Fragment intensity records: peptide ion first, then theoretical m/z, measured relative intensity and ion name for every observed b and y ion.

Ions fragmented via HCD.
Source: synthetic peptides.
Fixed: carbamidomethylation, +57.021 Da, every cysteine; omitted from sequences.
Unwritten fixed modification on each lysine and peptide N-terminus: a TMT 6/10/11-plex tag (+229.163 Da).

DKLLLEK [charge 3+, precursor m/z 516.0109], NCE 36
309.705 1 y3++
345.197 44 b1+
351.731 45 b2++
376.276 49 y1+
408.273 69 b3++
464.815 100 b4++
505.318 45 y2+
521.357 35 b5++
585.879 26 b6++
601.418 47 y6++
618.402 54 y3+
702.455 3 b2+
731.486 24 y4+
815.539 5 b3+
844.570 12 y5+
928.623 7 b4+
1041.707 5 b5+
1170.750 4 b6+

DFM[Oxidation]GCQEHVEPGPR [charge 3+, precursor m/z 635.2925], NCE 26
175.119 2 y1+
345.197 2 b1+
396.212 18 y7++
426.246 61 y4+
460.733 2 y8++
555.289 24 y5+
604.777 2 y10++
625.760 51 b8++
633.288 3 y11++
639.301 5 b3+
654.357 24 y6+
675.294 29 b9++
739.816 100 b10++
780.340 4 y13++
791.416 17 y7+
816.853 8 b12++
856.353 7 b5+
865.379 2 b13++
920.458 6 y8+
984.412 5 b6+
1113.454 10 b7+

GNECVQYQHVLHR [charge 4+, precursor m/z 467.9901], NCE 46
175.119 68 y1+
287.192 46 b1+
312.178 24 y2+
331.198 9 y5++
401.235 100 b2+
425.262 43 y3+
524.330 40 y4+
528.256 2 y12+++
530.277 56 b3+
661.389 31 y5+
690.308 15 b4+
789.448 12 y6+
952.511 7 y7+
1080.570 1 y8+

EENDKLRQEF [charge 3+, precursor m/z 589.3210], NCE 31
166.086 14 y1+
359.213 8 b1+
423.187 2 y3+
488.255 11 b2+
525.319 100 y6++
537.795 42 b5++
579.289 4 y4+
582.832 6 y7++
594.337 54 b6++
602.298 6 b3+
639.854 18 y8++
672.388 12 b7++
692.373 4 y5+
704.375 19 y9++
717.325 57 b4+

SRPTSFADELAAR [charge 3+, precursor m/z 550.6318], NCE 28
175.119 40 y1+
237.155 10 b2++
430.277 20 y4+
546.288 100 b8++
559.320 50 y5+
610.809 50 b9++
667.351 30 b10++
674.347 10 y6+
702.870 30 b11++
738.388 20 b12++
745.384 10 y7+

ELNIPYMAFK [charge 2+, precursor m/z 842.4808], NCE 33
359.213 42 b1+
376.276 31 y1+
472.297 24 b2+
493.273 2 y6++
523.344 22 y2+
586.340 100 b3+
594.381 22 y3+
699.424 77 b4+
725.422 12 y4+
796.477 2 b5+
888.485 5 y5+
959.540 5 b6+
985.538 78 y6+
1090.580 4 b7+
1098.622 5 y7+
1161.618 3 b8+
1212.665 5 y8+
1325.749 4 y9+

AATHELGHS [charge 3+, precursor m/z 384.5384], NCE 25
106.050 21 y1+
243.109 16 y2+
300.130 16 y3+
301.207 16 b1+
305.679 92 b4++
370.200 99 b5++
372.244 29 b2+
413.214 30 y4+
426.742 21 b6++
455.253 100 b7++
473.292 84 b3+
523.783 14 b8++
542.257 49 y5+
610.351 13 b4+

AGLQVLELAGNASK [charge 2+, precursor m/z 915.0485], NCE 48
301.207 46 b1+
358.229 89 b2+
376.276 27 y1+
463.308 19 y2+
471.313 69 b3+
534.345 10 y3+
599.371 100 b4+
648.388 3 y4+
698.440 35 b5+
705.409 7 y5+
776.446 7 y6+
811.524 14 b6+
889.530 2 y7+
940.567 14 b7+
1018.573 1 y8+
1053.651 2 b8+

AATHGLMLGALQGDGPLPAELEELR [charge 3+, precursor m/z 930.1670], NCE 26
175.119 5 y1+
288.203 5 y2+
334.190 6 b5++
390.732 18 b6++
417.246 4 y3+
456.252 33 b7++
473.292 1 b3+
478.756 7 y8++
512.794 22 b8++
541.305 43 b9++
546.288 5 y4+
576.823 100 b10++
583.824 3 y10++
610.351 5 b4+
612.335 3 y11++
633.366 50 b11++
659.372 6 y5+
667.372 2 b5+
697.395 60 b12++
698.359 5 y13++
725.906 18 b13++
762.389 8 y14++
780.457 7 b6+
783.419 44 b14++
788.415 5 y6+
811.930 31 b15++
818.931 4 y15++
859.452 2 y7+
860.456 8 b16++
882.960 1 y17++
911.497 8 b7+
916.998 34 b17++
939.502 3 y18++
956.505 55 y8+
1001.043 3 b19++
1024.581 9 b8+
1065.564 4 b20++
1069.589 2 y9+
1081.603 4 b9+
1122.106 2 b21++
1152.640 9 b10+
1166.642 18 y10+
1186.628 2 b22++
1223.663 29 y11+
1251.149 2 b23++
1265.724 8 b11+
1307.691 2 b24++
1338.690 10 y12+
1393.782 3 b12+
1395.711 38 y13+
1523.770 17 y14+
1565.831 3 b14+
1622.852 2 b15+
1636.854 5 y15+
1707.891 2 y16+
1764.913 4 y17+

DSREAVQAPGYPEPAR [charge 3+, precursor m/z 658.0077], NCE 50
172.108 5 y3++
175.119 100 y1+
246.156 4 y2+
294.669 11 b3++
343.209 48 y3+
345.197 40 b1+
359.190 10 b4++
394.709 9 b5++
395.198 4 y7++
432.229 14 b2+
444.243 8 b6++
472.251 3 y4+
508.272 27 b7++
543.791 9 b8++
569.304 20 y5+
588.330 4 b3+
592.317 6 b9++
620.828 9 b10++
702.359 3 b11++
717.373 4 b4+
732.367 4 y6+
788.410 5 b5+
789.389 8 y7+
814.413 1 y15++
886.442 13 y8+
887.478 9 b6+
957.479 4 y9+
1015.537 6 b7+
1085.537 2 y10+
1086.574 4 b8+
1240.648 2 b10+

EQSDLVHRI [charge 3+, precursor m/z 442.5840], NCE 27
132.102 13 y1+
213.135 19 y3++
262.669 18 y4++
288.203 11 y2+
319.211 16 y5++
359.213 8 b1+
376.724 3 y6++
420.240 3 y7++
425.262 100 y3+
487.271 18 b2+
519.775 2 b7++
524.330 57 y4+
574.303 8 b3+
637.414 15 y5+
689.330 66 b4+
752.441 5 y6+
802.414 29 b5+
839.473 2 y7+
901.483 3 b6+